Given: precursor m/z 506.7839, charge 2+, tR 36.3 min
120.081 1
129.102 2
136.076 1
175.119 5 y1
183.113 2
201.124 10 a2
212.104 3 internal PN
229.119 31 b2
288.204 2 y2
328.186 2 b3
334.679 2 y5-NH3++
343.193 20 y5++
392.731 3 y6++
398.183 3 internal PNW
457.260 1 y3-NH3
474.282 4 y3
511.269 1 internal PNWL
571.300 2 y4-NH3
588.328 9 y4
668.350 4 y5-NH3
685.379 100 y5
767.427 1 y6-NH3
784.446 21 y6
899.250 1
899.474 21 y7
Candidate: IDVPNWLR [99%]
Mods: none; Formula: C47H73N13O12; Calculated monoisotopic mass: 1011.5502 Da; Precursor mass error: +3.0 ppm; Bond coverage: 7 of 7; Protein's organism: Cellulophaga lytica; Cleavage: one end was not made by the enzyme

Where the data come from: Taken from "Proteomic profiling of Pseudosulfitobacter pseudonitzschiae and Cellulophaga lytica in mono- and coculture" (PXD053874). Species listed for the study: Cellulophaga lytica and Pseudosulfitobacter pseudonitzschiae. Conditions of this sample: material: cells from agar colonies; medium: RMAR agar (1.2% agar). Proteins were cut into peptides with trypsin. The measurements used Orbitrap Exploris 480 as the mass spectrometer and HCD for fragmentation.